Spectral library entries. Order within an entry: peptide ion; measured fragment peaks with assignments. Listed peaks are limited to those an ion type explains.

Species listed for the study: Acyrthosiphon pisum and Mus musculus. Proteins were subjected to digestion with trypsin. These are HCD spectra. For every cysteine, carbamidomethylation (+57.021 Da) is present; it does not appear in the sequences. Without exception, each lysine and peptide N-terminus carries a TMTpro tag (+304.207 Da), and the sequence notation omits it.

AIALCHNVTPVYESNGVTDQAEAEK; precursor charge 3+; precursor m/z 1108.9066
110.071 48 immonium H
169.133 9 int(PV-CO)
197.128 9 int(PV)
252.109 7 int(HN)
305.214 9 cleaved tag
360.192 5 int(PVY)
376.252 16 b1
451.320 44 y1
485.777 26 b6++
489.235 8 int(PVYE)
489.336 18 b2
542.798 100 b7++
560.373 31 b3
580.363 29 y2
592.333 51 b8++
633.851 49 b9-H2O++
642.856 40 b9++
651.400 44 y3
673.457 40 b4
691.383 12 b10++
740.917 17 b11++
741.419 17 b11++ isotope
762.431 7 y4-H2O
780.442 37 y4
805.491 10 a5
822.449 7 b12++
833.487 59 b5
851.479 36 y5
886.970 7 b13++
887.472 12 b13++ isotope
942.552 6 a6
962.513 13 y6-NH3
970.547 18 b6
979.540 23 y6
1016.018 9 b16++
1016.520 15 b16++ isotope
1084.590 28 b7
1094.565 20 y7
1155.664 7 a8
1183.658 25 b8
1195.613 43 y8
1266.696 15 b9-H2O
1284.706 29 b9
1351.703 13 y10
1465.748 6 y11
1480.828 5 b11
1552.777 10 y12
1553.780 10 y12 isotope
Match probability: 0.99

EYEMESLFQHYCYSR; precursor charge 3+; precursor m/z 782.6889
110.071 56 immonium H
120.081 49 immonium F
136.076 20 immonium Y
175.119 16 y1
261.091 8 int(EM)
262.151 6 y2
293.113 5 int(YE)
301.130 6 int(HY)
305.215 5 cleaved tag
425.215 9 y3
434.257 20 b1
443.187 18 y6++
498.212 8 y7-H2O++
498.704 6 y7-NH3++
580.751 6 y8++
585.246 32 y4
597.321 23 b2
698.369 8 a3
726.363 100 b3
748.309 77 y5
829.408 5 a4
857.404 50 b4
868.341 8 y6-NH3
885.368 78 y6
958.450 5 a5
986.447 34 b5
995.415 5 y7-H2O
996.401 17 y7-NH3
1013.427 50 y7
1045.484 5 a6
1055.467 37 b6-H2O
1073.479 48 b6
1143.468 9 y8-NH3
1158.569 6 a7
1160.495 53 y8
1168.554 13 b7-H2O
1186.564 16 b7
1273.580 12 y9
1333.634 8 b8
1360.612 21 y10
1461.690 6 b9
1489.654 13 y11
1620.694 9 y12
Match probability: 0.99

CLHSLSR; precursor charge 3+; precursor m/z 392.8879
110.071 100 immonium H
112.087 4 immonium R-NH3
158.092 6 y1-NH3
173.128 6 int(SL-CO)
175.119 22 y1
201.123 4 int(SL)
223.155 2 int(LH-CO)
225.098 4 int(HS)
245.124 12 y2-NH3
251.150 2 int(LH)
262.151 6 y2
291.161 6 y5-H2O++
300.167 10 y5++
305.215 5 cleaved tag
338.182 2 int(LHS)
358.195 4 b3++
375.235 12 y3
386.884 6 parent-H2O+++
401.714 3 b4++
437.250 11 a1
444.257 6 y4-H2O
445.239 3 y4-NH3
462.267 70 y4
465.245 60 b1
550.334 13 a2
578.329 26 b2
581.315 7 y5-H2O
582.295 3 y5-NH3
599.326 32 y5
694.398 3 y6-H2O
712.410 18 y6
Match probability: 0.99

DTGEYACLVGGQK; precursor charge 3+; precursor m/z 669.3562
115.050 2 int(GG)
136.076 60 immonium Y
157.097 2 int(VG)
232.075 2 int(AC)
235.108 2 int(YA)
246.127 6 int(CL-CO)
274.122 4 int(CL)
281.680 3 y2-NH3++
305.215 6 cleaved tag
420.242 6 b1
451.320 32 y1
521.289 4 b2
562.352 5 y2-NH3
578.311 8 b3
579.379 8 y2
619.373 2 y3-NH3
636.400 22 y3
676.395 5 y4-NH3
679.358 5 a4
693.421 81 y4
707.353 100 b4
792.490 22 y5
842.421 4 a5
852.405 2 b5-H2O
870.416 37 b5
905.573 3 y6
913.460 3 a6
923.443 2 b6-H2O
941.454 52 b6
1073.490 8 a7
1101.485 31 b7
1186.574 2 a8
1214.568 6 b8
Match probability: 0.99

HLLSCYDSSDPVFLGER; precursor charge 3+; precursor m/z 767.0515
110.071 38 immonium H
120.081 13 immonium F
136.076 29 immonium Y
169.134 10 int(PV-CO)
175.119 24 y1
197.129 7 int(PV)
221.640 12 b1++
248.070 11 int(SC)
278.183 20 b2++
305.215 15 cleaved tag
334.725 11 b3++
361.183 8 y3
369.235 14 b4-H2O++
378.240 9 b4++
414.279 9 a1
442.274 62 b1
449.250 7 b5-H2O++
474.267 8 y4
527.363 6 a2
555.358 39 b2
597.302 8 b7++
621.336 19 y5
668.442 22 b3
720.404 6 y6
737.462 6 b4-H2O
755.474 9 b4
817.457 100 y7
932.484 9 y8
1019.517 9 y9
1106.549 16 y10
1221.576 15 y11
1384.639 7 y12
Match probability: 0.99